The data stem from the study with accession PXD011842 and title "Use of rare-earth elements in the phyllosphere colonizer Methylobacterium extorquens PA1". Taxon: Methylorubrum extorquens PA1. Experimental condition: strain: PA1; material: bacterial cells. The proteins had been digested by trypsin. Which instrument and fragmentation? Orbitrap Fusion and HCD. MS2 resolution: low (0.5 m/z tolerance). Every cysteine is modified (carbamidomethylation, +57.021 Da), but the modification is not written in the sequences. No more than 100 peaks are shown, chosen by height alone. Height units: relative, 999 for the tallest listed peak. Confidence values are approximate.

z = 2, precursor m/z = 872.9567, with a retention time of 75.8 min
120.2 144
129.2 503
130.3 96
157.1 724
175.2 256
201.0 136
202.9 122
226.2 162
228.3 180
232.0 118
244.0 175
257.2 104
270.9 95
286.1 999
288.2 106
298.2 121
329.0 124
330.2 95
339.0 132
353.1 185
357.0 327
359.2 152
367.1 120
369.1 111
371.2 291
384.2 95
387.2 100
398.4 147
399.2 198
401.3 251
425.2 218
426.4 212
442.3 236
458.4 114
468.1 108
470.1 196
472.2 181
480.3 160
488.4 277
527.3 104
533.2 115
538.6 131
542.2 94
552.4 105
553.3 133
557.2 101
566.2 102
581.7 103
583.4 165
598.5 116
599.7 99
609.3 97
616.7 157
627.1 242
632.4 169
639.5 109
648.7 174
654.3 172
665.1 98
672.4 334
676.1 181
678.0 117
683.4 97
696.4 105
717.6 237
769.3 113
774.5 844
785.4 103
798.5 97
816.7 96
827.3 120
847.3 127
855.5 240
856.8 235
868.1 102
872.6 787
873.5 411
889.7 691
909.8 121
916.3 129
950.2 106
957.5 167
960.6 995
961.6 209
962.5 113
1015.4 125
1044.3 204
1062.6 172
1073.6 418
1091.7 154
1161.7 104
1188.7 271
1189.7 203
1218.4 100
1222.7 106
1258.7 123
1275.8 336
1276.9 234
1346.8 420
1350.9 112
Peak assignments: 286.1 [b3], 960.6 [y9], 774.5 [y7], 157.1 [b2], 889.7 [y8], 129.2 [a2], 1346.8 [y13], 1073.6 [y10], 1275.8 [y12], 672.4 [b7], 488.4 [y4], 1188.7 [y11], 175.2 [y1], 401.3 [y3], 717.6 [y6], 442.3 [a5], 1276.9 [y12 13C], 961.6 [y9 13C], 1189.7 [y11 13C], 399.2 [b4], 654.3 [b7-H2O], 1258.7 [y12-NH3], 598.5 [y5-H2O], 288.2 [y2], 785.4 [b8], 557.2 [b6]
Candidate sequences:
- GVEIASDIADGTQSLIR (prob. 0.99)
Formula: C73H125N21O28 | Calculated monoisotopic mass: 1743.9003 Da | Explained intensity: 45% | Backbone bonds with an ion: 14 of 16 | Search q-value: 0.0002 | Protein match: Aspartate carbamoyltransferase catalytic subunit (pyrB, A9W737) | Observed mass: 1743.899 Da | Residues whose order the peaks leave open: G1-V2, T12-Q13